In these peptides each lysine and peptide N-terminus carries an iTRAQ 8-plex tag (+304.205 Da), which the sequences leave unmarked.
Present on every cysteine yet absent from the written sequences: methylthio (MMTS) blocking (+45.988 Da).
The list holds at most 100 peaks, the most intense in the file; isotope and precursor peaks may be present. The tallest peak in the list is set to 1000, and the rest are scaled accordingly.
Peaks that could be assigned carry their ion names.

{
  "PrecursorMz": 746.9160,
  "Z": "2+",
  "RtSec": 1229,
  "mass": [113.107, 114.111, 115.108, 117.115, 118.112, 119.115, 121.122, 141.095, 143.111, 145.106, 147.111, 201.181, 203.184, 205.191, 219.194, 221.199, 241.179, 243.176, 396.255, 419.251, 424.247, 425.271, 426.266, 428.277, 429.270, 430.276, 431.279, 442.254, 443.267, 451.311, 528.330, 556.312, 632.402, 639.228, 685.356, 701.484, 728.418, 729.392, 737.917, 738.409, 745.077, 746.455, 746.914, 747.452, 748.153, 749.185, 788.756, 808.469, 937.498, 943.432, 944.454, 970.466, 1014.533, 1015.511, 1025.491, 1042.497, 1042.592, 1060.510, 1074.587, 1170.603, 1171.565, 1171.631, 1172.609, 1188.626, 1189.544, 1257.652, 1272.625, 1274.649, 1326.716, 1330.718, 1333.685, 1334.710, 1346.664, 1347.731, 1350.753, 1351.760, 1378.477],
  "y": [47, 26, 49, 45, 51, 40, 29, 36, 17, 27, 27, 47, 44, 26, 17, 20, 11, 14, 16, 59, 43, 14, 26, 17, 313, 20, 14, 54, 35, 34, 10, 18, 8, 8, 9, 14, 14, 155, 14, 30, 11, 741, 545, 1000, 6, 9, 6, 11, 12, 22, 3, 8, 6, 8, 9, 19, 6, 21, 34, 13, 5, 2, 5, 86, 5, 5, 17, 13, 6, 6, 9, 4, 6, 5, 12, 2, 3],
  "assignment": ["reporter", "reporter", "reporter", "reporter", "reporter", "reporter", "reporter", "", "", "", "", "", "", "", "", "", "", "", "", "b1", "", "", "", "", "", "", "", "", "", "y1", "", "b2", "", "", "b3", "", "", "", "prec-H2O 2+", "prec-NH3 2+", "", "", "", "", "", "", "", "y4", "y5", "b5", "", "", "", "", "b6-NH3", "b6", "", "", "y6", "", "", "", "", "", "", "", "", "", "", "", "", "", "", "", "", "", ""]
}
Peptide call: NHEEEVK 0.95
Mods: only the fixed ones; Chemical formula: C50[13C]14H105N17[15N]2O21; Share of listed intensity explained: 13%; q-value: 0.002; From protein: Keratin, type I cytoskeletal 18 (KRT18, P05783); Neutral mass: 1491.817 Da

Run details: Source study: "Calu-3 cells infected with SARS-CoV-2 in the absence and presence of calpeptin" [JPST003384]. Material from Homo sapiens was analysed. Sample conditions: strain: Calu-3; material: cells. Digestion of the proteins employed trypsin. Mass spectrometer: TripleTOF 5600.